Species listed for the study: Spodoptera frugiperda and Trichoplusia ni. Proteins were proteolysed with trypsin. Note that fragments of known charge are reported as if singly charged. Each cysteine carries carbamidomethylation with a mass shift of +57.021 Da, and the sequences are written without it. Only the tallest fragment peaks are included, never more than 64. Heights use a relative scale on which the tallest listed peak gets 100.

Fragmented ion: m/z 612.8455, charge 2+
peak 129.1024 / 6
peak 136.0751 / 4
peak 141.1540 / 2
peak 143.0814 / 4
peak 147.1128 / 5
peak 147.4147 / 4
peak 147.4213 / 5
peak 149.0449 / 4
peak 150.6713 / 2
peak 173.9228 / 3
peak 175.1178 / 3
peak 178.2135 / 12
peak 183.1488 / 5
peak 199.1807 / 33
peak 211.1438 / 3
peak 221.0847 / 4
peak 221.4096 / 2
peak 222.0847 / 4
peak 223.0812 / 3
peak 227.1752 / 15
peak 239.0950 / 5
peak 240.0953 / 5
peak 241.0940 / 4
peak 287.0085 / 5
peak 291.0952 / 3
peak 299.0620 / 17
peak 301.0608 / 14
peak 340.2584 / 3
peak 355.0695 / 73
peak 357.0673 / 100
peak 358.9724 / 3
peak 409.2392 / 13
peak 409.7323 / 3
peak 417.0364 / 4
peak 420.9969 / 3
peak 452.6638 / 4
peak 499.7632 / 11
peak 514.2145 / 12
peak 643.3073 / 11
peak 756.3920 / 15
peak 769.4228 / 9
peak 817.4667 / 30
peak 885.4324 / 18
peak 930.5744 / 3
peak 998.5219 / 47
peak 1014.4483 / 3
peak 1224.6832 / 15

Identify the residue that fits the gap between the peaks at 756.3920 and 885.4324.
Observed 129.0404, residue mass 129.0426, matched to glutamate (E).

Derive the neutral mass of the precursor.
1223.676 Da, calculated as (m/z − 1.00728) × 2.

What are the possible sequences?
{"LILELHEETK": 0.99}

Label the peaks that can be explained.
147.1128 = y1, 643.3073 = y5, 756.3920 = y6, 885.4324 = y7, 998.5219 = y8, 499.7632 = y8^2, 227.1752 = b2, 340.2584 = b3, 129.1024 = y1-H2O, 199.1807 = a2, 1224.6832 = parent

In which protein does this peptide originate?
Dysbindin domain-containing protein 1 (LOC113494257, A0A7E5VJ46, Trichoplusia ni), residues 84 to 93.

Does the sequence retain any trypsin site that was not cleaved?
Missed sites: 0.

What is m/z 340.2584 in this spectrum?
m/z 340.2584 corresponds to b3, i.e. the first 3 residues (LIL), charge 1+.